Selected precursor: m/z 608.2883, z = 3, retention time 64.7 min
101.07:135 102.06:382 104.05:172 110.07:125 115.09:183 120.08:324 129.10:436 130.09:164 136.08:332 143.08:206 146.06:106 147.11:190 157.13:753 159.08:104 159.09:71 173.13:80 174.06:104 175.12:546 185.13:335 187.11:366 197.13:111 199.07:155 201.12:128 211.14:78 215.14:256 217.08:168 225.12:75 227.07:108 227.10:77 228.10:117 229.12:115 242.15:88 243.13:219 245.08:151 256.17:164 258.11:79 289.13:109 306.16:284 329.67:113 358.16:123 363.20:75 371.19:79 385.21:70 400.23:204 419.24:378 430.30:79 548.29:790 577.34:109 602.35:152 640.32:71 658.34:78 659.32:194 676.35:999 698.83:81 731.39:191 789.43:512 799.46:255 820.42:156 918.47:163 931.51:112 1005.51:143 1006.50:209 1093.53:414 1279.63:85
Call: AALEDSSGSSELQEIMR (prob. 99%)
Chemical formula: C73H123N21O31S; Mass error: +0.9 ppm; Bond coverage: 11 of 16; Protein match: Epidermal growth factor receptor kinase substrate 8 (EPS8, Q12929); Position in protein: 782-798; Taxon: Homo sapiens
Labelled peaks: y5 = 676.35; y4 = 548.29; y1 = 175.12; y6 = 789.43; imm. E = 102.06; y3 = 419.24; y2 = 306.16; b2 = 143.08; y5-NH3 = 659.32; a2 = 115.09; imm. M = 104.05; b3 = 256.17; y7 = 918.47; y8 = 1005.51; imm. Q = 101.07; int(LED) = 358.16; y5-H2O 2+ = 329.67; y2-NH3 = 289.13; int(ELQ) = 371.19; y5-H2O = 658.34; b4 = 385.21

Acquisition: In terms of species, the sample is from Homo sapiens. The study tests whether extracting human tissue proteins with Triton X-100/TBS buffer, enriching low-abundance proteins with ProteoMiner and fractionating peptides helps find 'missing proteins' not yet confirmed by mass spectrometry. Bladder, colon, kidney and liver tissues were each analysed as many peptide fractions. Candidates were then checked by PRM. Conditions of this sample: material: kidney tissue; method: LC-MS/MS, Q Exactive HF. Proteins were proteolysed with trypsin. The fragmentation method was HCD.